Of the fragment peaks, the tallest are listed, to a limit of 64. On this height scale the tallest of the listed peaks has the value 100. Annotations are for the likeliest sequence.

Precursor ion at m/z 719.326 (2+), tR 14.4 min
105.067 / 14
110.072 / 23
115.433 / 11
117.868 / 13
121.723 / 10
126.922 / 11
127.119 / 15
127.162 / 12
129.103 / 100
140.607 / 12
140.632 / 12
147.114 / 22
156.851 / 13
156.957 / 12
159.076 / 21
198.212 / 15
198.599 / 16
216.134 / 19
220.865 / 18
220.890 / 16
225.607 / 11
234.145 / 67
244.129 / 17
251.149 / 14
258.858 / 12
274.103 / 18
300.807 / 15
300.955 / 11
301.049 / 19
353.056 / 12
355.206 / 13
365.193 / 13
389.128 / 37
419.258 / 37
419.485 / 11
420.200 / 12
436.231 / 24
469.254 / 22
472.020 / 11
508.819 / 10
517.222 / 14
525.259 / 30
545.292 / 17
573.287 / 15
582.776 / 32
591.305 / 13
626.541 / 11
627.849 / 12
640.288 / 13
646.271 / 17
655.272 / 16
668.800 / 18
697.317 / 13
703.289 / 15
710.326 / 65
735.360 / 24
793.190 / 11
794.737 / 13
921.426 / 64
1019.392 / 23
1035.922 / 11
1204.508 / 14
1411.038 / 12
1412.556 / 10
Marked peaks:
y1-H2O 129.103
y1 147.114
b2 159.076
y2-H2O 216.134
y2 234.145
int(DK) 244.129
b3 274.103
b4 389.128
y4 419.258
b5 517.222
y10(2+) 525.259
y11(2+) 582.776
y12(2+) 640.288
b13(2+) 646.271
y13(2+) 668.800
b7 703.289
parent-H2O(2+) 710.326
y7 735.360
y9 921.426
b10 1019.392
b12 1204.508
Possible sequences: {"TGDDKGESNDGKSK": "99%"}
Formula: C55H92N18O27
Cleavages seen: 9 of 13
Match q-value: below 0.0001

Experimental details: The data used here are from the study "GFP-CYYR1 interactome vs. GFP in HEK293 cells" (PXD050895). The sample derives from Homo sapiens. Experimental condition: strain: HEK293; material: cell lysate; extract: GFP-Trap affinity pull-down. Digestion: trypsin. Run on Q Exactive HF-X, fragmented with HCD.